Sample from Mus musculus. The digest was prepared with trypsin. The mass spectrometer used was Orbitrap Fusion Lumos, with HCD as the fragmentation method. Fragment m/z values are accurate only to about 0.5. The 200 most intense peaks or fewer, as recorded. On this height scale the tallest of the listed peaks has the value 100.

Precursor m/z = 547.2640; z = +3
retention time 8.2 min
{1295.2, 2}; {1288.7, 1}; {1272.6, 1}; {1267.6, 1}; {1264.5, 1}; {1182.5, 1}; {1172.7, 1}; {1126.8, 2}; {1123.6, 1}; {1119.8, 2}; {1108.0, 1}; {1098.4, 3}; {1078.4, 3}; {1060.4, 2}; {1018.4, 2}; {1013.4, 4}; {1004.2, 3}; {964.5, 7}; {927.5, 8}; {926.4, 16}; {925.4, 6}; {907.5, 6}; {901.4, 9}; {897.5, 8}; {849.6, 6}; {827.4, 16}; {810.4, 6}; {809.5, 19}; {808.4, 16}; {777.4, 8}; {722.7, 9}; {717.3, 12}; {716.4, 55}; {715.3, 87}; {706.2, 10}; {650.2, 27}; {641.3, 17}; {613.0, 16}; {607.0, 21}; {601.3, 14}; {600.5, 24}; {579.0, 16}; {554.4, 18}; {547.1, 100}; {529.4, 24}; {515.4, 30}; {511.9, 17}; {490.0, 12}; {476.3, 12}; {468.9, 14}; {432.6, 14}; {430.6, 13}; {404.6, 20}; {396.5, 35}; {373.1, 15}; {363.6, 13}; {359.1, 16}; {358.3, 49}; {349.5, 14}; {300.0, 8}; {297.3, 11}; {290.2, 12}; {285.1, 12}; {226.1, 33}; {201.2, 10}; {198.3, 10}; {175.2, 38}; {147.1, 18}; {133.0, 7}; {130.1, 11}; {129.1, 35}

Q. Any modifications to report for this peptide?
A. None to report.

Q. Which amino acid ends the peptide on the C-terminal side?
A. Residue: arginine (R).

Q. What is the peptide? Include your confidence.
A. {"QRGPDGQSVPQAEDR": "high"}

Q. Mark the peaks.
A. 175.2 = y1 | 290.2 = y2 | 715.3 = y6 | 358.3 = y6²⁺ | 901.4 = y8 | 515.4 = y9²⁺ | 650.2 = y12²⁺ | 285.1 = b2 | 554.4 = b5 | 925.4 = b9 | 511.9 = b10²⁺ | 808.4 = b8-H2O | 907.5 = b9-H2O

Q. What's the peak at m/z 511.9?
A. The signal at m/z 511.9 corresponds to b10²⁺, namely the first 10 residues (QRGPDGQSVP), charge 2+.

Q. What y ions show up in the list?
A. y1, y2, y6, y8, y9 and y12.

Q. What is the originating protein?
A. 480-kDa ankyrinG (Ank3, W6PPR4), residues 2640 to 2654.